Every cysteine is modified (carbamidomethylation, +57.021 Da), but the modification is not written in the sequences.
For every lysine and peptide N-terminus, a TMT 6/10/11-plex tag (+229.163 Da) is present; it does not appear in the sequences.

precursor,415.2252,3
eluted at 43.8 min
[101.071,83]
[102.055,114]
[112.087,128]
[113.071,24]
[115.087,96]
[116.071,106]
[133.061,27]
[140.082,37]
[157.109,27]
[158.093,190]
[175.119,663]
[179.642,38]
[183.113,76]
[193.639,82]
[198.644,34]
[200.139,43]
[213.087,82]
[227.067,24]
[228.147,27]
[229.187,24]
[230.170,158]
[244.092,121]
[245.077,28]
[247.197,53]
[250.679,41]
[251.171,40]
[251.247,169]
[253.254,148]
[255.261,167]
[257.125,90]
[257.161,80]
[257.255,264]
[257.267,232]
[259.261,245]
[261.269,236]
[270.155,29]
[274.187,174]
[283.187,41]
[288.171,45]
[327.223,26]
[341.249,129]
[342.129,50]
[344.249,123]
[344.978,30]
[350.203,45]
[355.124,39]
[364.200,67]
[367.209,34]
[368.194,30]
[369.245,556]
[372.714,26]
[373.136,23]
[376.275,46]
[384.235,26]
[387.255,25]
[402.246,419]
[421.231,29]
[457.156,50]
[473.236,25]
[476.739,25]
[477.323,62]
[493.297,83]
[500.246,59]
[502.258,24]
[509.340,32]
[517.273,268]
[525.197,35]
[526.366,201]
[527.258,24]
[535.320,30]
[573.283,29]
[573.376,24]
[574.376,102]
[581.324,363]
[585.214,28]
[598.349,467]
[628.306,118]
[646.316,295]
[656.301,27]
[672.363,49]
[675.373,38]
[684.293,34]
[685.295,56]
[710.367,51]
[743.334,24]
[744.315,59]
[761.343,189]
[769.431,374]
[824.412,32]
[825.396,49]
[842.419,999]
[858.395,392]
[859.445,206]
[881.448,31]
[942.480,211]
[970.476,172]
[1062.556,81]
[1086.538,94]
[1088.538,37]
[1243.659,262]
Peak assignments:
  175.119 y1
  274.187 y2
  402.246 y3
  517.273 y4
  646.316 y5
  761.343 y6
  858.395 y7
  193.639 b1++
  598.349 b3
  364.200 b4++
  842.419 b5
  970.476 b6
  157.109 y1-H2O
  158.093 y1-NH3
  257.161 y2-NH3
  384.235 y3-H2O
  500.246 y4-NH3
  628.306 y5-H2O
  743.334 y6-H2O
  744.315 y6-NH3
  581.324 b3-NH3
  710.367 b4-NH3
  824.412 b5-H2O
  825.396 b5-NH3
  476.739 b6-H2O++
  942.480 a6
  1243.659 parent
  213.087 int PD
  227.067 int DE-H2O
  244.092 int DQ
  245.077 int DE
  342.129 int PDE
  355.124 int EDQ-H2O
  373.136 int EDQ
  457.156 int PDED
  585.214 int PDEDQ
  101.071 immonium Q
  102.055 immonium E
  112.087 immonium R-NH3
  230.170 intact tag
Proposed sequence: RPDEDQVR (secure, 99%)
Modified residues: only the fixed ones
Theoretical neutral mass: 1242.6520 Da
Precursor mass error: +1.5 ppm
Share of listed intensity explained: 57%
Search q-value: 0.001
Neutral mass: 1242.654 Da
Residues the ladder does not order: none

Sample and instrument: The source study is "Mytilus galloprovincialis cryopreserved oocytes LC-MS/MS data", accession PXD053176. The origin of the sample is Mytilus galloprovincialis. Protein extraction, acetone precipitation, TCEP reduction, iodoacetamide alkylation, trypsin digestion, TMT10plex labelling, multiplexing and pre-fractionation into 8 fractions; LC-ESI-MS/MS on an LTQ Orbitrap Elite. Sample details: material: oocytes; multiplexed conditions: seawater control, DMSO 1.5 M, ethylene glycol 1.5 M, each cryoprotectant with flash freezing or monitored slow freezing; fraction: 1. Proteolysis was carried out with trypsin. The data come from LTQ Orbitrap Elite.